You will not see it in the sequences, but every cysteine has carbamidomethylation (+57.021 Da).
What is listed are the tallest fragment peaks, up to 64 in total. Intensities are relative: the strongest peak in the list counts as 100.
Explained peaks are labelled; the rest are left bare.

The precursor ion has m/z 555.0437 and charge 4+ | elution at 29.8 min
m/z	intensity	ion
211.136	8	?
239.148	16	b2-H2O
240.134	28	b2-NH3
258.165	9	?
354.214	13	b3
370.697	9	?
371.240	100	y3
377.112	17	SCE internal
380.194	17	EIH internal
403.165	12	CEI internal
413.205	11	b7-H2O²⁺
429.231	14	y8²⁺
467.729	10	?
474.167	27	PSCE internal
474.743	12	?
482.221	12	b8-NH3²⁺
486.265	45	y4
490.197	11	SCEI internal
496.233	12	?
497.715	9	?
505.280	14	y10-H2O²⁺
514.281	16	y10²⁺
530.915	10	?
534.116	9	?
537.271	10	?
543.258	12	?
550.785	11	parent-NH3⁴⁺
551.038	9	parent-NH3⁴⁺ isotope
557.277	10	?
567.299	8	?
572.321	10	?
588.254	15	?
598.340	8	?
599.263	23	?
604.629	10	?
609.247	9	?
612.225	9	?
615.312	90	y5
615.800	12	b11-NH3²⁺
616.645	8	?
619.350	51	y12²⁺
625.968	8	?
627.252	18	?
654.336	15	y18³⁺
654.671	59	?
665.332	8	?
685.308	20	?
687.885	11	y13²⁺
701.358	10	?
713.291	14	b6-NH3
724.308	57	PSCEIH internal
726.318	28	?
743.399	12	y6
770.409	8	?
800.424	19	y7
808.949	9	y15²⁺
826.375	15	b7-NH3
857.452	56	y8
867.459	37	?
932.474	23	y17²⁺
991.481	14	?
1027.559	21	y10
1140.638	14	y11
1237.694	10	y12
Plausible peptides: {"QKPSCEIHPLGIGGKEDPVR": 0.99}
Precursor mass error: +3.8 ppm

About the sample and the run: Sample from Adineta vaga. Sample details: material: whole animal soluble protein extract. Enzyme used for proteolysis: trypsin. The instrument used was timsTOF Pro.